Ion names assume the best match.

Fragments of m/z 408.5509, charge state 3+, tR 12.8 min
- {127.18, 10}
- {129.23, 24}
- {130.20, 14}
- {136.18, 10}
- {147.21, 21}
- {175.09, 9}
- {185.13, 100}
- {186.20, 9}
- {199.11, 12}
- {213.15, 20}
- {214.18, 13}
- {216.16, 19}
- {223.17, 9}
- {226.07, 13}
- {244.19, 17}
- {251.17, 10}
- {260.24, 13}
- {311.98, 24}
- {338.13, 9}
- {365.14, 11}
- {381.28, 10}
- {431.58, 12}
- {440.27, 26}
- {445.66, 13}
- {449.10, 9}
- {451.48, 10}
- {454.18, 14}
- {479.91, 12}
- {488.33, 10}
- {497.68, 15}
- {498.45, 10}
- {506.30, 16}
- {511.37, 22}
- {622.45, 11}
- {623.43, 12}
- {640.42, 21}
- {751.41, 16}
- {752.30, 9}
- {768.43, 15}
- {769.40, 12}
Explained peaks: 147.21 [y1]; 260.24 [y2]; 511.37 [y4]; 640.42 [y5]; 768.43 [y6]; 506.30 [y8++]; 213.15 [b2]; 751.41 [y6-NH3]; 185.13 [a2]; 752.30 [y6-NH3 iso1]
Likeliest peptide: LVNEQENHLK 99%
PTMs: none; Calculated monoisotopic mass: 1222.6306 Da; Error: +0.2 ppm; Cleavages seen: 6 of 9; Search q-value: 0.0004; Neutral mass: 1222.631 Da; Order not shown by the fragments: L1-V2, N3-E4, N7-H8

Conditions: Derived from Methylorubrum extorquens PA1. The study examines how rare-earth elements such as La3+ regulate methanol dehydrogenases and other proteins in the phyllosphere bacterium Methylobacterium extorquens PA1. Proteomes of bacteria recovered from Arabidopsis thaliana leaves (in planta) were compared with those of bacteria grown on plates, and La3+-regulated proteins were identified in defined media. Experimental condition: strain: PA1; material: bacterial cells. Proteolytic enzyme: trypsin. Spectra were recorded on Orbitrap Fusion using HCD fragmentation. The fragment scans are low resolution (about ±0.5 m/z).